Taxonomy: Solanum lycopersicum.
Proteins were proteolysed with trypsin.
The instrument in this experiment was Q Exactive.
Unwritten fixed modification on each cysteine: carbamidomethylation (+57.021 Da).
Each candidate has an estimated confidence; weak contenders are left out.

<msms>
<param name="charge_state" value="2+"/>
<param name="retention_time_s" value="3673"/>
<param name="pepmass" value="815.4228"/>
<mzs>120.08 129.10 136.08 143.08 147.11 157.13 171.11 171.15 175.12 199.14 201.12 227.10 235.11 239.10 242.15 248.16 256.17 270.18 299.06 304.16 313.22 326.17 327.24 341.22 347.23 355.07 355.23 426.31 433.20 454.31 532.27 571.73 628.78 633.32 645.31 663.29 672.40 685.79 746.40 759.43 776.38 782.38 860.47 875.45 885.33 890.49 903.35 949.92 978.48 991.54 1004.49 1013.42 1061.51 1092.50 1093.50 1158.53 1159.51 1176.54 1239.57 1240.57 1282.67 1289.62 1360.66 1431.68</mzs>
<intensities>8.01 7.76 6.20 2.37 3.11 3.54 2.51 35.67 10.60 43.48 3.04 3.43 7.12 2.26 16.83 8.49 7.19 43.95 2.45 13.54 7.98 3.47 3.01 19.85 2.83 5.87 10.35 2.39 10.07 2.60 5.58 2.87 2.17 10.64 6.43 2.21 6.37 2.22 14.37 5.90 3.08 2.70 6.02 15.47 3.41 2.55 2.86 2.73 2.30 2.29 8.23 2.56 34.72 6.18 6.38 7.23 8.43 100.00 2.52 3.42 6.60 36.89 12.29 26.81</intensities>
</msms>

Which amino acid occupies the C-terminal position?
R, arginine.

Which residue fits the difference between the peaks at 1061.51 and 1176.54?
Between the peaks lies a gap of 115.03, matching asparagine (N) with deamidation, for which the residue mass is 115.03.

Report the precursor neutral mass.
The value is 1628.831 Da, the product of (m/z − 1.00728) and 2.

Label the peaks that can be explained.
y1 +R (175.12); y2 +E (304.16); y3 +E (433.20); y4 +V (532.27); y5 +T (633.32); y6 +L (746.40); y7 +E (875.45); y8 +E (1004.49); y9 +G (1061.51); y10 +N(+0.98) (1176.54); y11 +L (1289.62); y11^2 (645.31); y12 +A (1360.66); y13 +A (1431.68); b2 +VV (199.14); b3 +A (270.18); b4 +A (341.22); b5 +L (454.31); y10-H2O (1158.53); y10-NH3 (1159.51); a2 (171.15); a4 (313.22); a5 (426.31); internal-AA (143.08); internal-VA (171.11); internal-TV (201.12); internal-VAA (242.15); internal-AAL (256.17); internal-VAAL (355.23)

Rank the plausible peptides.
1. VVAALN(+0.98)GEELTVEER	almost certain

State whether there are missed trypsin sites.
Missed sites: 0.

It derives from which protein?
14-3-3 protein 5 (TFT5, P93210), residues 31 to 45; it is shared, with other genes numbering 1.